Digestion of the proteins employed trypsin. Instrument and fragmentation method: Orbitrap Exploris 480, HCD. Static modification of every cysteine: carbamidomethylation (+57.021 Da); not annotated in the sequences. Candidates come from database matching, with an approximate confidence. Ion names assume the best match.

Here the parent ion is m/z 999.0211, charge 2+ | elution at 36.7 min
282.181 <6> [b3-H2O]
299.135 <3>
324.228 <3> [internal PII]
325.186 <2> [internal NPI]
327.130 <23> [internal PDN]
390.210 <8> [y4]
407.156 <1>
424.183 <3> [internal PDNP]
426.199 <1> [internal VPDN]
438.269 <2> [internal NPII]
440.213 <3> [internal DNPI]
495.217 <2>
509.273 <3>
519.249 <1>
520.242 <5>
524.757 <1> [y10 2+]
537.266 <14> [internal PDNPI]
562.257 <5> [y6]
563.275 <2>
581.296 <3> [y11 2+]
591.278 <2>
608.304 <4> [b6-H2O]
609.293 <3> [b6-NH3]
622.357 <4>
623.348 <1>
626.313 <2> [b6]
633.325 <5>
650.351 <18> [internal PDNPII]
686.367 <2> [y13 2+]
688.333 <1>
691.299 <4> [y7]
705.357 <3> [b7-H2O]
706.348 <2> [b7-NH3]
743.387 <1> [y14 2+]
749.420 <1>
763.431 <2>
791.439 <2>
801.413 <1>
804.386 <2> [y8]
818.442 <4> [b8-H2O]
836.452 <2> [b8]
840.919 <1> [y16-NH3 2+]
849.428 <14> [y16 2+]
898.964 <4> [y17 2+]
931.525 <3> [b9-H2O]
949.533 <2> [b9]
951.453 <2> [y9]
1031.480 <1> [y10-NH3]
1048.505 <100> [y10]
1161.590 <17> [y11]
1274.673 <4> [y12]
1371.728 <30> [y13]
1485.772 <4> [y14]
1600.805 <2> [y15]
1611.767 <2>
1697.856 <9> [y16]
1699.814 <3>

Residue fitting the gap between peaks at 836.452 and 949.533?
The two peaks differ by 113.081; this matches leucine or isoleucine (L/I), residue mass 113.084.

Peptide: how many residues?
Its length is 19 residues.

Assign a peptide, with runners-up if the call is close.
LSVPDNPIIPFIEGDGTGR 0.99

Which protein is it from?
Isocitrate dehydrogenase (NADP(+)) (agmL, Q846U1), residues 17 to 35 (not unique: other genes encoding it, 1).

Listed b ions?
b6, b8 and b9.

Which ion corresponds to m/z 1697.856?
At m/z 1697.856: y16, corresponding to the last 16 residues (PDNPIIPFIEGDGTGR), charge 1+.